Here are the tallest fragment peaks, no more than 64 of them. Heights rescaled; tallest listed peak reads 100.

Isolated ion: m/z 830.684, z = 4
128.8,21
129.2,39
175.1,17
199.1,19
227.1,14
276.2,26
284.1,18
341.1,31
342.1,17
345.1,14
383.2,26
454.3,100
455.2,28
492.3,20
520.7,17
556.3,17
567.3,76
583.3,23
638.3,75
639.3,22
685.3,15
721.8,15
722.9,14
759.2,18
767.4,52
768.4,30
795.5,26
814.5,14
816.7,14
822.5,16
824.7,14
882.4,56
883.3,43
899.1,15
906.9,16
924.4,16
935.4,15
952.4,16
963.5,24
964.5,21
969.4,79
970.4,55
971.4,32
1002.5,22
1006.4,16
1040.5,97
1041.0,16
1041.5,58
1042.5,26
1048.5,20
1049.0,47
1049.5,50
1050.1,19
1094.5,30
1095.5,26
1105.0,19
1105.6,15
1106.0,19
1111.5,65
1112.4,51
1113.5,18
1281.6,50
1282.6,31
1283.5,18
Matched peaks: 175.1 y1; 383.2 y3; 454.3 y4; 567.3 y5; 284.1 y5++; 638.3 y6; 767.4 y7; 882.4 y8; 969.4 y9; 1040.5 y10; 520.7 y10++; 1111.5 y11; 1281.6 y13; 276.2 b2; 492.3 b4; 1002.5 b9; 906.9 b16++; 963.5 b17++; 1049.0 b19++; 1105.0 b20++; 1049.5 b30+++; 952.4 y9-NH3; 1094.5 y11-NH3; 345.1 b3-H2O; 455.2 y4 13C; 639.3 y6 13C; 768.4 y7 13C; 970.4 y9 13C; 1095.5 y11-NH3 13C; 1112.4 y11 13C; 1282.6 y13 13C
Likeliest peptide: FKSEPENLGPDLEKVELIGLAASDEAIAHAR
Assignment confidence: near certain
Mods: none
Elemental formula: C146H235N39O49
Calculated monoisotopic mass: 3318.7096 Da
Matched intensity: 64%
Bonds covered: 17 of 30

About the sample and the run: The analysed material came from Trichodesmium erythraeum IMS101. The proteins underwent trypsin digestion. The mass spectrometer was Orbitrap Fusion. Fragment tolerance: 0.5 m/z.